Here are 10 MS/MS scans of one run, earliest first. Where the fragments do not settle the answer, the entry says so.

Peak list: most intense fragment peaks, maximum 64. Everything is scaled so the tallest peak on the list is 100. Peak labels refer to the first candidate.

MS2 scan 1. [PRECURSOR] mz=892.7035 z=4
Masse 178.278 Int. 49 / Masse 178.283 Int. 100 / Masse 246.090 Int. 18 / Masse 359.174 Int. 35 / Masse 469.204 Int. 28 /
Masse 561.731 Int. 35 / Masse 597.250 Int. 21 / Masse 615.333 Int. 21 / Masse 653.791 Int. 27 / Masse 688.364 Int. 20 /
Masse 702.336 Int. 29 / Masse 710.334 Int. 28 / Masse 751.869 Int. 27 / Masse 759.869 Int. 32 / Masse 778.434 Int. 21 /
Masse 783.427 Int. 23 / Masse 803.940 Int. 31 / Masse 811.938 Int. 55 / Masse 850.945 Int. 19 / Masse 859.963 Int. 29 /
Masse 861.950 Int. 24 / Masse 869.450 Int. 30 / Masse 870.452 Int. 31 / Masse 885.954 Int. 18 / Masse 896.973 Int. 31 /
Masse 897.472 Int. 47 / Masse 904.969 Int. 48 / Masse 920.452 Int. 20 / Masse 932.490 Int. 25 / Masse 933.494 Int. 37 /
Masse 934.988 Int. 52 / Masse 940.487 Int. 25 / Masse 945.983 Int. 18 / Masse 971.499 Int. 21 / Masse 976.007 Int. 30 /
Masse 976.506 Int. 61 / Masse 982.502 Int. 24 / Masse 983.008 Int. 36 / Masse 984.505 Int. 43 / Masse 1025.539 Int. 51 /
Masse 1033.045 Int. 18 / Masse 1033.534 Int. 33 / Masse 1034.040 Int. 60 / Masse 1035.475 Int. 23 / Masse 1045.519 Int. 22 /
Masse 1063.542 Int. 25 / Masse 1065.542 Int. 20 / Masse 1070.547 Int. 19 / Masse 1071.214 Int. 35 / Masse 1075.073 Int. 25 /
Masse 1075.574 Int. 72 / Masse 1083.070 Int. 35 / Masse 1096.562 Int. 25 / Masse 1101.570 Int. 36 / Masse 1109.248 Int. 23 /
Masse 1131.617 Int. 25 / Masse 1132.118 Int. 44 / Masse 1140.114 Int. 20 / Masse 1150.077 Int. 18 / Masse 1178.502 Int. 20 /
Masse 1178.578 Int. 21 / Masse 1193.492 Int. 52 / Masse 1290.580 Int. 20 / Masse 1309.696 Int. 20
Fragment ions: y19++ isotope = 1034.04, y14++ = 811.94, y16++ = 904.97, y20++ = 1083.07, b3 = 359.17, y19++ = 1033.53, y15++ = 869.45, y17++ = 940.49, y13++ = 783.43, b13 = 1290.58, y31+++ = 1070.55, b2 = 246.09
Possible peptides: {"NMITGAAQM[Oxidation]DGAILVVSAADGPM[Oxidation]PQTREHILLSK": "70%", "NM[Oxidation]ITGAAQM[Oxidation]DGAILVVSAADGPMPQTREHILLSK": "20%"}
Organism: Bacillus subtilis

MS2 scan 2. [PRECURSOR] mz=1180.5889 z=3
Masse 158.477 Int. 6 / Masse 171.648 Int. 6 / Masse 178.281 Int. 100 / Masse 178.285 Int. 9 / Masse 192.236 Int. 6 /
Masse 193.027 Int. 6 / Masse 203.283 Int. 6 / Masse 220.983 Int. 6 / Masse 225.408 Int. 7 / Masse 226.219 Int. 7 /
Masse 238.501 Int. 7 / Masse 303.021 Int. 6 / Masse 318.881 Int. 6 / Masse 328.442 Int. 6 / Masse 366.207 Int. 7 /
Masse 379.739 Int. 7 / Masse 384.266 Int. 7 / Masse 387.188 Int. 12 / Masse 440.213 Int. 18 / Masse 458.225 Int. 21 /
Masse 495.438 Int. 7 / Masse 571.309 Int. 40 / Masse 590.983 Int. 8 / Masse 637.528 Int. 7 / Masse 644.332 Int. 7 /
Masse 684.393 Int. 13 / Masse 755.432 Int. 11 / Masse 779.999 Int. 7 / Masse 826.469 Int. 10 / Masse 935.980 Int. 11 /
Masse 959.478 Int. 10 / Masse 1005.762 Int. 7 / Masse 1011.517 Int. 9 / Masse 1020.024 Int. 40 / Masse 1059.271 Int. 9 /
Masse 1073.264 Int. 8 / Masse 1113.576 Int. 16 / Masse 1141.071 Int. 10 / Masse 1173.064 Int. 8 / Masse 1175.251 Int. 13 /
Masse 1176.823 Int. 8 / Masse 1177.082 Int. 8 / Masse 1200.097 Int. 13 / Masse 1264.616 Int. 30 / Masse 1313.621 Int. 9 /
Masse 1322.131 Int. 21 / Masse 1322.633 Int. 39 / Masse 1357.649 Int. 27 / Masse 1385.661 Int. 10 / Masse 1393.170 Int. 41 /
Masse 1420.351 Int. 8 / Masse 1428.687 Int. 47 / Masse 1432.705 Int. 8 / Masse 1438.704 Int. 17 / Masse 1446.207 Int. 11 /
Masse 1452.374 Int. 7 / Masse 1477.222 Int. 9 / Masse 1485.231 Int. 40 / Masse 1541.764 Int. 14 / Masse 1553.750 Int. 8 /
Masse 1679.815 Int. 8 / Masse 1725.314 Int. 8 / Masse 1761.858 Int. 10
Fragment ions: y28++ = 1428.69, y27++ = 1393.17, y20++ = 1020.02, b6 = 571.31, y29++ = 1485.23, y25++ isotope = 1322.63, y24++ = 1264.62, y26++ = 1357.65, y25++ = 1322.13, b5 = 458.23, b5-H2O = 440.21, b29-NH3++ = 1438.70, y30++ = 1541.76, b7 = 684.39, y23++ = 1200.10, b4 = 387.19, b8 = 755.43, y18++ = 935.98, y12-NH3 = 1385.66, b9 = 826.47, y25-NH3++ = 1313.62, y20-NH3++ = 1011.52, y11++ = 644.33
Possible peptides: {"ALDSAIIAAADEC[+71.0371]SVPAGGALAVDRHEFAASVTNR": "90%"}
Organism: Bacillus subtilis

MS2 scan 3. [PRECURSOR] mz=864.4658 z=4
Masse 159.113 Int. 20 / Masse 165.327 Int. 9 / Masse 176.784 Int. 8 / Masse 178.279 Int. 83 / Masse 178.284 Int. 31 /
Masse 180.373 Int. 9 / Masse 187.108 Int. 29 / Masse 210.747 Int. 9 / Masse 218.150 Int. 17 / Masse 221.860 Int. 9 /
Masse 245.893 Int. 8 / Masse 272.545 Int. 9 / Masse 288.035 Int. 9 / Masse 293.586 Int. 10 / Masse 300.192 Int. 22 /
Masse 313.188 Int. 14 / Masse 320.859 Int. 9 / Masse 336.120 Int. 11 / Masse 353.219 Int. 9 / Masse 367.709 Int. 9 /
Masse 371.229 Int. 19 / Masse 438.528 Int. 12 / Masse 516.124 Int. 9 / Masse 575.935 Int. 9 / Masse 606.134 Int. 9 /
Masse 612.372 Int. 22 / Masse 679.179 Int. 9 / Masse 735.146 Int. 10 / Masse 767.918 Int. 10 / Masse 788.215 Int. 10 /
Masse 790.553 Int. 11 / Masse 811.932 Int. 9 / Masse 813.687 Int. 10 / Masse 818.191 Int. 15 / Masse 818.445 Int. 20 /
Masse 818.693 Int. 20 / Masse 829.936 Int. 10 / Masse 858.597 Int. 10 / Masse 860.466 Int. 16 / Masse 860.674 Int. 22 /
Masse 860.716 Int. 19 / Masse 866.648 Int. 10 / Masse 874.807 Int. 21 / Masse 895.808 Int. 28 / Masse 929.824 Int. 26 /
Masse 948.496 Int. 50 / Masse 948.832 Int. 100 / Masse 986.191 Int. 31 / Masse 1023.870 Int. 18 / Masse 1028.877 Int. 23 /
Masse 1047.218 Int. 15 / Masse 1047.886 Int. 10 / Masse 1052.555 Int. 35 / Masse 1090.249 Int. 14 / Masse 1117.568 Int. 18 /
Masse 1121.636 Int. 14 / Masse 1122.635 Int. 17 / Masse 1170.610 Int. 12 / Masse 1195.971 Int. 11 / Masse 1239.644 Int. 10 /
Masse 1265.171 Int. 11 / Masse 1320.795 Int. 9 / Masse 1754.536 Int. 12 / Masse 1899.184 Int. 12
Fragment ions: y25+++ isotope = 948.83, y25+++ = 948.50, y28+++ = 1052.56, y26+++ = 986.19, b2 = 187.11, y23+++ = 895.81, y27+++ = 1028.88, b3 = 300.19, b6 = 612.37, a2 = 159.11, b4 = 371.23, y2 = 218.15, y10 isotope = 1122.64, internal IAQ = 313.19, y29+++ = 1090.25, y10 = 1121.64, b4-H2O = 353.22
Possible peptides: {"SVIAQLGTPDM[Oxidation]RVPIQYALTYPDRLPLPDAK": "90%"}
PTMs: oxidation on M11
Elemental formula: C156H252N40O46S
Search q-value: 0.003
Organism: Bacillus subtilis

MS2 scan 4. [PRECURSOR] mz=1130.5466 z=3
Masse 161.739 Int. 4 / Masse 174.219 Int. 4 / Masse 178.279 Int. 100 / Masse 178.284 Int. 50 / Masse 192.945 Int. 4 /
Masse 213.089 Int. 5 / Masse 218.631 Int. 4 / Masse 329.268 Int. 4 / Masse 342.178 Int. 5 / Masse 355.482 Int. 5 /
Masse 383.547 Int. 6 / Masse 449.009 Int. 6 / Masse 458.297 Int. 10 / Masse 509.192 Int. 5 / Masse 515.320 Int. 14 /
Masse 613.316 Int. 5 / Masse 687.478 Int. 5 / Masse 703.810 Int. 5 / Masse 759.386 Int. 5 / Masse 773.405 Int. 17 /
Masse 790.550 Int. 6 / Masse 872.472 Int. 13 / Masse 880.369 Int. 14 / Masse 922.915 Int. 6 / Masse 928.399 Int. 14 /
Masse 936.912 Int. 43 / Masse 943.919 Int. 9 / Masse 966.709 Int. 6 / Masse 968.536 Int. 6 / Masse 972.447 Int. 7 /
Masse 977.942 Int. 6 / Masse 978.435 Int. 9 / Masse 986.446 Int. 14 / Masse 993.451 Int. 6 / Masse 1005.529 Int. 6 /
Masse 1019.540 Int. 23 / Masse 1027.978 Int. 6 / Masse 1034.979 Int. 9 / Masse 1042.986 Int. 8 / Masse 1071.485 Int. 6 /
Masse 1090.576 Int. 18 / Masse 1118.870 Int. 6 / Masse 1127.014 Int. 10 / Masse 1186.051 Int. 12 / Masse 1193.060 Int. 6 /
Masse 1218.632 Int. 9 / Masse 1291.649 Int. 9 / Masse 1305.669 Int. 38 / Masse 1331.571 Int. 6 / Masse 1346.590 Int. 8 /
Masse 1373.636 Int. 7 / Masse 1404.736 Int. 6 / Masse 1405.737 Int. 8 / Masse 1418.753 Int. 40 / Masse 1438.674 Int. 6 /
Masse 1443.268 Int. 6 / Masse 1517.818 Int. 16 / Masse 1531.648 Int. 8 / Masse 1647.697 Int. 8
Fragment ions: y5 = 515.32, y4 = 458.30, y12 = 1291.65, b17++ = 943.92, y13 isotope = 1405.74, b25++ = 1373.64, b10 = 1071.49, b18++ = 993.45, y13 = 1404.74, b12 = 1331.57, b22++ = 1193.06, y9 = 1005.53, y7 = 759.39
Possible peptides: {"SAIANAEHNYEMDVNNLVISQAFVDEGPTLK": "90%"}
PTMs: none
Elemental formula: C147H229N39O51S
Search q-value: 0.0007
Organism: Bacillus subtilis

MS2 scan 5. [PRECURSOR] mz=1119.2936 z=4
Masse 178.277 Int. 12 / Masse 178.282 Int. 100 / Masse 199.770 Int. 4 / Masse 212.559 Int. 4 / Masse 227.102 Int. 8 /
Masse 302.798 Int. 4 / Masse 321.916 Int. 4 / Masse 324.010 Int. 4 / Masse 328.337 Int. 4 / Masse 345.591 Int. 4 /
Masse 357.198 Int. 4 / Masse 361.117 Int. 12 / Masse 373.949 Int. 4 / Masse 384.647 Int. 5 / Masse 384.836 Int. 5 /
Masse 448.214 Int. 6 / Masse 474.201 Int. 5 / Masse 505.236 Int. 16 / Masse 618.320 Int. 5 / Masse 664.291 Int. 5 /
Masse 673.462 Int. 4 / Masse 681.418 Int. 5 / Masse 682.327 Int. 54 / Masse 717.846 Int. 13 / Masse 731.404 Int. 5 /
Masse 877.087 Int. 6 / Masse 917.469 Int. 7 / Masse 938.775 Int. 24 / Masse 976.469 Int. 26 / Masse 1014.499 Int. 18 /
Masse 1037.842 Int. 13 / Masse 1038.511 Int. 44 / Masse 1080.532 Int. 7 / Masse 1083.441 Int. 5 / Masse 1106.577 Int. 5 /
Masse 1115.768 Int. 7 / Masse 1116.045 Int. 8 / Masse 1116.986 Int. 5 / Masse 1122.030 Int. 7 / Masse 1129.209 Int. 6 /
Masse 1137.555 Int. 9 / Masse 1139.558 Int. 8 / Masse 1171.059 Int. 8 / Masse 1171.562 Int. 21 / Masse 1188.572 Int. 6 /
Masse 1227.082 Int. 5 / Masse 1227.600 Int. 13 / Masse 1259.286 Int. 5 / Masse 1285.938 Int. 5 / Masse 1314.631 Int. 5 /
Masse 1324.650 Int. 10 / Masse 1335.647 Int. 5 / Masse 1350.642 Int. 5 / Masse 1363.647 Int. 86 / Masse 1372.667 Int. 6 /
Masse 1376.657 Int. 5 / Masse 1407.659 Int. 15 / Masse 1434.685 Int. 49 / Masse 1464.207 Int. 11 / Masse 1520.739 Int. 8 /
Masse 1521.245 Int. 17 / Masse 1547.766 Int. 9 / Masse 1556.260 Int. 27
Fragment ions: y13 = 1363.65, y13++ = 682.33, y14 = 1434.69, b27++ = 1556.26, b25+++ = 976.47, b24+++ = 938.78, b20++ isotope = 1171.56, b26++ isotope = 1521.25, y5 = 505.24, b24++ = 1407.66, y14++ = 717.85, b21++ = 1227.60, b27+++ = 1037.84, internal C[+71.0371]AD = 361.12, b25++ = 1464.21, y11 = 1137.56, y15 = 1547.77, b20++ = 1171.06, b26++ = 1520.74, internal PE = 227.10, y9 = 917.47, y10 = 1080.53, b11 = 1372.67, y4 = 448.21, internal LC[+71.0371]AD = 474.20, b22++ = 1314.63, y7 = 731.40, y6 = 618.32, y7-H2O++ = 357.20
Possible peptides: {"YPTSLKPFYM[+15.9949]QPASDREDVVLC[+71.0371]ADLIAPEGYGEIIGGSER": "90%"}
Organism: Bacillus subtilis

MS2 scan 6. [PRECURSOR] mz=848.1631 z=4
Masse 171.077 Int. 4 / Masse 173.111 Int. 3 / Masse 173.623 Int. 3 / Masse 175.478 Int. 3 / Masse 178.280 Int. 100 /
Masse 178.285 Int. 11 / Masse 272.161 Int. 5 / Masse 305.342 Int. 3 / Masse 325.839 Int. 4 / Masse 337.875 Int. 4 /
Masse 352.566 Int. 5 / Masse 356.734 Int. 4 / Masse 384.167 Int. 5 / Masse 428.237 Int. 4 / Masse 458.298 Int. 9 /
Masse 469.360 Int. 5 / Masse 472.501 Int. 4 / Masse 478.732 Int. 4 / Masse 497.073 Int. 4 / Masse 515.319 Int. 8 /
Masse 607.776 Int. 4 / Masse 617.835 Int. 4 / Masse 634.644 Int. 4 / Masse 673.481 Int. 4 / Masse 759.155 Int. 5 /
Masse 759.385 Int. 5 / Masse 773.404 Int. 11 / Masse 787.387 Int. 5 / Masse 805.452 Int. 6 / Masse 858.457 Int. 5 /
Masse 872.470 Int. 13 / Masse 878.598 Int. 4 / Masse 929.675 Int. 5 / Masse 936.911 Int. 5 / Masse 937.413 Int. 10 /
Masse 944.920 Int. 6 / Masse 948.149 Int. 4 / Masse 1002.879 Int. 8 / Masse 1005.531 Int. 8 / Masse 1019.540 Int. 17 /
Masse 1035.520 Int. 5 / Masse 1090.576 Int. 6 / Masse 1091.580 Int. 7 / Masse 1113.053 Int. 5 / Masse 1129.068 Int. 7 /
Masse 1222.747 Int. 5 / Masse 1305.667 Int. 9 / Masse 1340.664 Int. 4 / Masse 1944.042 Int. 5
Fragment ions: y4 = 458.30, y5 = 515.32, y9 = 1005.53, y18 = 1944.04, y8 = 858.46, y7 = 759.39, b3 = 272.16
Possible peptides: {"SAIANAEHNYEMDVNNLVISQAFVDEGPTLK": "60%"}

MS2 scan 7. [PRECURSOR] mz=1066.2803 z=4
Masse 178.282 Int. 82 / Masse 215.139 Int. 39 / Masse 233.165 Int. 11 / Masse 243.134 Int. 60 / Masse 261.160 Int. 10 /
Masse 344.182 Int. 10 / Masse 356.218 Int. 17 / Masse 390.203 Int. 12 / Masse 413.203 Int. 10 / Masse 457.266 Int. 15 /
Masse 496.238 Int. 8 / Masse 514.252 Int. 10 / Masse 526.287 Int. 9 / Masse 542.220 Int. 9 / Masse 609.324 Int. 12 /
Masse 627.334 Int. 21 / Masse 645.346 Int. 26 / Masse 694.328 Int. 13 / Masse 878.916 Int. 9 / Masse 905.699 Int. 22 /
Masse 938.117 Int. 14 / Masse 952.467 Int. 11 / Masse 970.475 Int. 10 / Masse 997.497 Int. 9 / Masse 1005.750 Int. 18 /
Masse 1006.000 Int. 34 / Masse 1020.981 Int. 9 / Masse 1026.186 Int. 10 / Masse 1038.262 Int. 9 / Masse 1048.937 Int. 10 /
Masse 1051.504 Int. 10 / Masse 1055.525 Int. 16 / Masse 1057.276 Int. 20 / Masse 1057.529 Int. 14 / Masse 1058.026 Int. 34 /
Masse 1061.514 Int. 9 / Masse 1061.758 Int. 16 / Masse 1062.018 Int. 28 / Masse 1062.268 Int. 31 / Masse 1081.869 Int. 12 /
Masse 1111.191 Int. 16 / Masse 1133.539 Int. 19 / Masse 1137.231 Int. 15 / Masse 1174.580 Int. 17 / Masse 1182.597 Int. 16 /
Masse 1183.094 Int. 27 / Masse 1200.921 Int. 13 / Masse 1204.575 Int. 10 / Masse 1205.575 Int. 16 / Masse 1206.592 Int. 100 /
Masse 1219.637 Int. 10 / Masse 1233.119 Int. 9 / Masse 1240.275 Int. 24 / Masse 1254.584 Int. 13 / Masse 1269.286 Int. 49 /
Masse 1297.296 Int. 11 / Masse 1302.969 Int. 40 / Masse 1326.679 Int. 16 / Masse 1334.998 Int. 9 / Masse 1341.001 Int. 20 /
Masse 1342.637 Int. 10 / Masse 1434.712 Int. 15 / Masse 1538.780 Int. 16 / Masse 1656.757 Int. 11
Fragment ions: y31+++ = 1206.59, b2 = 243.13, y33+++ = 1269.29, y34+++ = 1302.97, a2 = 215.14, y35++++ isotope = 1006.00, precursor-NH3++++ isotope = 1062.27, precursor-NH3++++ = 1062.02, y19++ isotope = 1183.09, b6 = 645.35, y32+++ = 1240.28, b6-H2O = 627.33, y8 = 1133.54, y35++++ = 1005.75, b3 = 356.22, y26++ = 1538.78, y19++ = 1182.60, b4 = 457.27, y5 = 694.33, y12 = 1656.76, internal EIT = 344.18, y9 = 1204.58, internal DSPL = 413.20, y26+++ = 1026.19, y7 = 970.48, y16++ = 1020.98, b5-H2O = 526.29, y20++ = 1233.12, internal PNQDS = 542.22
Possible peptides: {"LEITSTPNQDSPLSEGKTPILGLDVWEHAYYLNYQNR": "90%"}
PTMs: none
Elemental formula: C191H289N49O62
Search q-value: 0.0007
Organism: Bacillus subtilis

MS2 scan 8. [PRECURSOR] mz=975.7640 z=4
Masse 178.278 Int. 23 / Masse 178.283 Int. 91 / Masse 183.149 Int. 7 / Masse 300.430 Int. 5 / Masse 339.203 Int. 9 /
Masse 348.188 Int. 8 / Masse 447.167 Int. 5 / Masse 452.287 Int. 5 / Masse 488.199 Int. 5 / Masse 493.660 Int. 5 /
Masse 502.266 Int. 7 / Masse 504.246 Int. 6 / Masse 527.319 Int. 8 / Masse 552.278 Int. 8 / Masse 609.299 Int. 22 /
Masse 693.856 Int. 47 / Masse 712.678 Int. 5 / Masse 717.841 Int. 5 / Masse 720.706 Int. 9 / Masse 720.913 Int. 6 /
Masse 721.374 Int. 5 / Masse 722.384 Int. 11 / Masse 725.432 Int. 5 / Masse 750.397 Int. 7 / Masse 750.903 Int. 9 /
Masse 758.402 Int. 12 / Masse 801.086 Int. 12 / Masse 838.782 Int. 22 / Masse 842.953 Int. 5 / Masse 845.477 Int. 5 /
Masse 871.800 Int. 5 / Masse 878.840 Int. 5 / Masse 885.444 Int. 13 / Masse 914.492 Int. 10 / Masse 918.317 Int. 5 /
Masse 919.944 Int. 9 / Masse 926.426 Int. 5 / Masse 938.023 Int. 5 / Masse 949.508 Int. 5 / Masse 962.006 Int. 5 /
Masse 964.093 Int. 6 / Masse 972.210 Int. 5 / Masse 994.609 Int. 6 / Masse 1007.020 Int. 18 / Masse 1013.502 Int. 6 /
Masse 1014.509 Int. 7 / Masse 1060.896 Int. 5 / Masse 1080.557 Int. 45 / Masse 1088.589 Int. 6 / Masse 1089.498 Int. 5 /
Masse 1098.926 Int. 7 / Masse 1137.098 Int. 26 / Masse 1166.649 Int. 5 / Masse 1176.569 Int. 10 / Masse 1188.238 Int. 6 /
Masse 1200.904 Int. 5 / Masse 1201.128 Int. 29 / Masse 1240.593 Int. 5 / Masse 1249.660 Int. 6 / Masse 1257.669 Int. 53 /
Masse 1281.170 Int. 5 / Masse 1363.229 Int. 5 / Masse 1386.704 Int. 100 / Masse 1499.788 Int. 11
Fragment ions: y12 = 1386.70, b25++ = 1257.67, y12++ = 693.86, b22++ = 1080.56, b24++ = 1201.13, b23++ = 1137.10, b25+++ = 838.78, y6 = 609.30, b21++ = 1007.02, y8 = 885.44, b24+++ = 801.09, b23+++ = 758.40, y13 = 1499.79, y7 = 722.38, y10 = 1176.57, b4-NH3 = 339.20, y13++ isotope = 750.90, b22+++ = 720.71, y3 = 348.19, y5 = 552.28, y13++ = 750.40, y9 isotope = 1014.51, internal PLYQ = 502.27, b11 = 994.61, y9 = 1013.50, internal DFLQ = 504.25, b17++ = 842.95, internal LQIP = 452.29, b20++ = 949.51, b8 = 725.43
Possible peptides: {"GKLGANAILGVSMAC[+71.0371]ARAAADFLQIPLYQYLGGFNSK": "90%"}
Organism: Bacillus subtilis

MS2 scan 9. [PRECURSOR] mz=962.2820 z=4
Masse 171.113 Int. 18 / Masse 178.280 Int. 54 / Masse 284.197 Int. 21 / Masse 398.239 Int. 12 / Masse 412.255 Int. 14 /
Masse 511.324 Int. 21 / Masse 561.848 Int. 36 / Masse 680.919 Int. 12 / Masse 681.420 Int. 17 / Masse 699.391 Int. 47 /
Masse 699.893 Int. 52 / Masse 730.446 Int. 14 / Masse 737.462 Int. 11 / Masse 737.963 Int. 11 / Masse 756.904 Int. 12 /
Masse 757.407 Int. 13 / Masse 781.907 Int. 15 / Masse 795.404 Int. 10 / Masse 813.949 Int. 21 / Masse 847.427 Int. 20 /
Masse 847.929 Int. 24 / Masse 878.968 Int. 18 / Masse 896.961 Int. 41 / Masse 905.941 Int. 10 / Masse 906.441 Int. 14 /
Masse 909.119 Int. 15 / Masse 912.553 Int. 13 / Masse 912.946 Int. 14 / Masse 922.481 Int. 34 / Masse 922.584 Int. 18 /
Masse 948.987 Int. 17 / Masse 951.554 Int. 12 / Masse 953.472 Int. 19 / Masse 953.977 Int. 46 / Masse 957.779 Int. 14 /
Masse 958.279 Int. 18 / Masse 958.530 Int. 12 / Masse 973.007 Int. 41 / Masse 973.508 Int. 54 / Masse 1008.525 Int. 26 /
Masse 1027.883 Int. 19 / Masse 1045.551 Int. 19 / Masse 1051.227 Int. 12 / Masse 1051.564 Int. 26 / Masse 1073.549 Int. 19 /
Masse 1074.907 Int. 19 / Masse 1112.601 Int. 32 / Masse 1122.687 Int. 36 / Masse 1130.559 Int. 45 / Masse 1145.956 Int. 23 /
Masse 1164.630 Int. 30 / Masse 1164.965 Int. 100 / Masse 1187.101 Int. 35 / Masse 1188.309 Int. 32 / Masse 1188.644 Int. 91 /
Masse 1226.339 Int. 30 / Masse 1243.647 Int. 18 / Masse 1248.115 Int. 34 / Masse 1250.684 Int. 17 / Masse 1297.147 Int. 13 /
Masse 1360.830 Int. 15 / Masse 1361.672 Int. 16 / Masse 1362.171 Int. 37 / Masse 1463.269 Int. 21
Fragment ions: y32+++ isotope = 1164.97, y33+++ isotope = 1188.64, y17++ isotope = 973.51, y12++ isotope = 699.89, y12++ = 699.39, y20++ = 1130.56, y17++ = 973.01, y21++ = 1187.10, y16++ = 922.48, y33+++ = 1188.31, y30+++ = 1112.60, y32+++ = 1164.63, y28+++ isotope = 1051.56, y18++ = 1008.53, b6 = 511.32, b3 = 284.20, y29+++ = 1074.91, y22++ = 1243.65, y15++ = 878.97, b2 = 171.11, b10 = 922.58, b14++ isotope = 681.42, b14 = 1360.83, precursor-H2O++++ = 957.78, b5 = 412.26, y13++ isotope = 757.41, y13++ = 756.90, y28+++ = 1051.23, b14++ = 680.92, b19++ = 951.55, b15++ isotope = 737.96, b15++ = 737.46
Possible peptides: {"VAIAGVIAARPDIIILDEATSMLDPIGREEVLETVR": "90%"}
PTMs: none
Elemental formula: C169H289N45O54S
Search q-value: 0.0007
Organism: Bacillus subtilis

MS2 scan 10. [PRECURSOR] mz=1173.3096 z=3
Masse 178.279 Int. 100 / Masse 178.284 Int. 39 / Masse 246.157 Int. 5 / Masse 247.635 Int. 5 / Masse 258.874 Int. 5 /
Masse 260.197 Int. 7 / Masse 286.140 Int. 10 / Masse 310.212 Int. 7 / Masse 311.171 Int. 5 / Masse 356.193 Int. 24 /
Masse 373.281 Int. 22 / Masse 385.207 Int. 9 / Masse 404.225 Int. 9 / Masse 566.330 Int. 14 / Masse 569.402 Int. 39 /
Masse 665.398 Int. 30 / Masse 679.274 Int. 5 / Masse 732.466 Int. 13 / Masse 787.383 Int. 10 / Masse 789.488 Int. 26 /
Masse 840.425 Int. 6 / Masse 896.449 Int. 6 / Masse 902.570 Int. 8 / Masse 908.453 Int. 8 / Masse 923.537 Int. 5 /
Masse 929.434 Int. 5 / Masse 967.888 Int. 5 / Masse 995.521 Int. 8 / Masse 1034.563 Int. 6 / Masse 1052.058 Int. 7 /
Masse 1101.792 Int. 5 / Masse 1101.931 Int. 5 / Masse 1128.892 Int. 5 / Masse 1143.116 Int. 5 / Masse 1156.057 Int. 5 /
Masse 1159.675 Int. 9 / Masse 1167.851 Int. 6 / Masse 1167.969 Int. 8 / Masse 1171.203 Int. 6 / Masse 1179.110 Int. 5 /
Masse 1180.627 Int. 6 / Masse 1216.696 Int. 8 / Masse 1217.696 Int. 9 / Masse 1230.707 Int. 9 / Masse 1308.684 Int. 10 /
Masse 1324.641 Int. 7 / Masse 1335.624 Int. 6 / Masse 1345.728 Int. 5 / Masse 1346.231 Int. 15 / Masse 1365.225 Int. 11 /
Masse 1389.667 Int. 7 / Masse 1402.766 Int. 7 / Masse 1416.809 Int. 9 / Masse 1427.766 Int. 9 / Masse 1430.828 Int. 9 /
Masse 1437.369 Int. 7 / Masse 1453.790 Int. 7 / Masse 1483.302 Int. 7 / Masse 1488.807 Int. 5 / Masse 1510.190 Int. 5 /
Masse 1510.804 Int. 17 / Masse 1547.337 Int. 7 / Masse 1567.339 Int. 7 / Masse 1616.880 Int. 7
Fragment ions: b7 = 665.40, b4 = 356.19, y3 = 373.28, b6 = 566.33, y13 = 1430.83, y10 = 1159.68, y11 = 1230.71, y2 = 260.20, b11 = 1034.56
Possible peptides: {"QAGVPIVPGSQGIIENVEEAVSLANEIGYPIIIK": "90%"}
PTMs: none
Elemental formula: C159H261N39O50
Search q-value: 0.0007
Organism: Bacillus subtilis

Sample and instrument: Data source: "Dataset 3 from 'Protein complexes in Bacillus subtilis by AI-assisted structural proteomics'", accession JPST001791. Derived from Bacillus subtilis subsp. subtilis str. 168. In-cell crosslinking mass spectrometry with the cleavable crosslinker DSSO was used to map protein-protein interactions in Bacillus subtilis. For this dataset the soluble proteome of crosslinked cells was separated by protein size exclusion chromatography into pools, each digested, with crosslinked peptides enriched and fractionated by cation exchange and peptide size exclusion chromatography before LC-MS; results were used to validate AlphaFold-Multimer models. Recorded for this sample: strain: 168; material: cells, soluble proteome; treatment: in-cell crosslinking with DSSO; extract: crosslinked peptides enriched by cation exchange and size exclusion chromatography. For digestion, trypsin was used. Data were collected on Orbitrap Fusion Lumos.